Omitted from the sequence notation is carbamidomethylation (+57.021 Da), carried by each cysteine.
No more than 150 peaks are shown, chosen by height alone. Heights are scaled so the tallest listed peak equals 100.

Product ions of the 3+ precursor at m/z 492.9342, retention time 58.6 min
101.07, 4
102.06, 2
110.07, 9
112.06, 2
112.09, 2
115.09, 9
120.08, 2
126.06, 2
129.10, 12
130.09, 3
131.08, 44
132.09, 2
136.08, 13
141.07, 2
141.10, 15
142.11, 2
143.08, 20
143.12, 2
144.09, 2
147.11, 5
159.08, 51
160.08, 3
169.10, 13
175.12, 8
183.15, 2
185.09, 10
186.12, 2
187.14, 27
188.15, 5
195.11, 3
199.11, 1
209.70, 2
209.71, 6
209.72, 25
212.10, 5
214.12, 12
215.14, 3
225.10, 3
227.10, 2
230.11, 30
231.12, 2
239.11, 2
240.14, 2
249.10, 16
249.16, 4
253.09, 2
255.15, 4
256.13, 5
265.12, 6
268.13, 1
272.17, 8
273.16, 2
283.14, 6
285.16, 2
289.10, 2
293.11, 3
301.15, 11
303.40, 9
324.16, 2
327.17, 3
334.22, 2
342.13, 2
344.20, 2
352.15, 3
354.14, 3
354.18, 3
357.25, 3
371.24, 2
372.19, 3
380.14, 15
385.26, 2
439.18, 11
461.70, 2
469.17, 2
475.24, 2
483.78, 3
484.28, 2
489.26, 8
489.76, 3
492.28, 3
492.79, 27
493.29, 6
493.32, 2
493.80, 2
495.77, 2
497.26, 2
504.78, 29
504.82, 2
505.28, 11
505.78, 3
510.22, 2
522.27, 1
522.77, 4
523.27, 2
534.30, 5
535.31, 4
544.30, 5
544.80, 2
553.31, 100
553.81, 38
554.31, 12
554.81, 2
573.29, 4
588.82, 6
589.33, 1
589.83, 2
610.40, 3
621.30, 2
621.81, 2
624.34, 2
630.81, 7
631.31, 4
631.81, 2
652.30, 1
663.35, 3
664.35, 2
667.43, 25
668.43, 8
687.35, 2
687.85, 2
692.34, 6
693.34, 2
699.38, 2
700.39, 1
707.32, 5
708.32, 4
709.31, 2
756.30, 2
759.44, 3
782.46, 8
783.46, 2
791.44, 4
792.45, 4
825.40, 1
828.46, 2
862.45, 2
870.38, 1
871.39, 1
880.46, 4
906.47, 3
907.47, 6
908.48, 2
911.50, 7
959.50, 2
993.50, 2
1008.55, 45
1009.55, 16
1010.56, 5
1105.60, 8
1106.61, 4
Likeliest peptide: SAAAAPPEDGPRPLK (very strong)
Elemental formula: C64H105N19O21
Explained intensity: 62%
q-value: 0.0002
Neutral mass: 1475.781 Da
Cleavage: one end was not made by the enzyme
Residues whose order the peaks leave open: S1-A2, P11-R12, P13-L14
Peak labels: 553.31 y10(2+), 159.08 b2, 1008.55 y9, 131.08 a2, 553.81 y10(2+) M+1, 230.11 b3, 504.78 y9(2+), 667.43 y6, 143.08 int. AA, 1009.55 y9 M+1, 141.10 int. AP-CO, 169.10 int. AP, 214.12 int. AAA, 129.10 y1-H2O, 554.31 y10(2+) M+2, 439.18 int. PPED, 301.15 b4, 505.28 y9(2+) M+1, 115.09 int. AA-CO, 782.46 y7, 1105.60 y10, 668.43 y6 M+1, 911.50 y8, 588.82 y11(2+), 283.14 b4-H2O, 1010.56 y9 M+2, 147.11 y1, 212.10 b3-H2O, 544.30 y10-H2O(2+), 1106.61 y10 M+1, 130.09 y1-NH3, 357.25 y3, 610.40 y5, 372.19 b5, 160.08 b2 M+1, 195.11 int. PP, 505.78 y9(2+) M+2, 354.18 b5-H2O, 273.16 a4, 231.12 b3 M+1, 240.14 int. AAP, 102.06 imm E, 342.13 int. PED, 624.34 y12(2+), 227.10 int. PE, 112.09 imm R-NH3, 783.46 y7 M+1, 324.16 int. PPE, 334.22 y6(2+), 554.81 y10(2+) M+3, 141.07 b2-H2O, 144.09 int. AA M+1, 132.09 a2 M+1, 285.16 int. AAAA, 142.11 int. AP-CO M+1, 344.20 a5, 589.83 y11(2+) M+2, 495.77 y9-H2O(2+), 589.33 y11(2+) M+1, 199.11 int. PE-CO

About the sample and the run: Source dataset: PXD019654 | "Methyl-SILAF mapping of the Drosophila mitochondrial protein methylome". Organism of origin: Drosophila melanogaster. The study maps mitochondrial protein methylation in Drosophila larvae using stable isotope labelling of amino acids in flies (methyl-SILAF) on holidic food. These runs appear to test whether folate species contribute methyl groups to proteins: larvae were fed heavy-labelled serine and total lysates were compared with a background run. Proteolysis was carried out with trypsin. Fragmentation method: HCD.